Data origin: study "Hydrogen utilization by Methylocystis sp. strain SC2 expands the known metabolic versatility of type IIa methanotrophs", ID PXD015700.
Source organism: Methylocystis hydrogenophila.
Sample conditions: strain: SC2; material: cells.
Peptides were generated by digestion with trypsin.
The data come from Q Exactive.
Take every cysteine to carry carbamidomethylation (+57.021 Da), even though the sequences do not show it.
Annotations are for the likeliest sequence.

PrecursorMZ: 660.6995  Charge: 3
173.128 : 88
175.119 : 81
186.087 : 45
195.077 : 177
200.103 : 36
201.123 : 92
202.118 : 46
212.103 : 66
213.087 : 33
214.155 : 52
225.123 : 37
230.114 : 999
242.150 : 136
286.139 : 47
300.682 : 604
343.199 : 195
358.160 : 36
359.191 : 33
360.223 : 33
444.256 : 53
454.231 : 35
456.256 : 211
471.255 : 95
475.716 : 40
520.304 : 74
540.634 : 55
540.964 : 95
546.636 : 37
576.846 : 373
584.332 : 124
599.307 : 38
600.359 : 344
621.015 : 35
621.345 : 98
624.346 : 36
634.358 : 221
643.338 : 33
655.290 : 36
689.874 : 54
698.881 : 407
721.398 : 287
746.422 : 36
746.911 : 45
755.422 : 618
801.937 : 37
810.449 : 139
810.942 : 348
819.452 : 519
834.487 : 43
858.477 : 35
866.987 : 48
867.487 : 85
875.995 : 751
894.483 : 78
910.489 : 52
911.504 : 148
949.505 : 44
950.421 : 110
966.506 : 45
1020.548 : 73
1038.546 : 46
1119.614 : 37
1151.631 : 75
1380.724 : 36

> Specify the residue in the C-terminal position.
Arginine (R)

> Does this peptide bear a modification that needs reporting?
None to report.

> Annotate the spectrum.
m/z 175.119: y1
m/z 202.118: a2
m/z 212.103: b2-18
m/z 213.087: b2-17
m/z 214.155: internal QI-28
m/z 230.114: b2
m/z 242.150: internal QI
m/z 300.682: y5^2+
m/z 343.199: b3
m/z 358.160: internal LED
m/z 454.231: b4-17
m/z 456.256: y8^2+
m/z 471.255: b4
m/z 520.304: y9^2+
m/z 546.636: y14^3+
m/z 576.846: y10^2+
m/z 584.332: y15^3+
m/z 600.359: y5
m/z 634.358: y11^2+
m/z 689.874: y12-18^2+
m/z 698.881: y12^2+
m/z 746.422: y13-18^2+
m/z 746.911: y13-17^2+
m/z 755.422: y13^2+
m/z 819.452: b14^2+
m/z 866.987: y15-18^2+
m/z 867.487: y15-17^2+
m/z 875.995: y15^2+
m/z 894.483: y8-17
m/z 911.504: y8

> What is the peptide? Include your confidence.
1) TQIQLEDLKPVDTRPAR	confident, 99%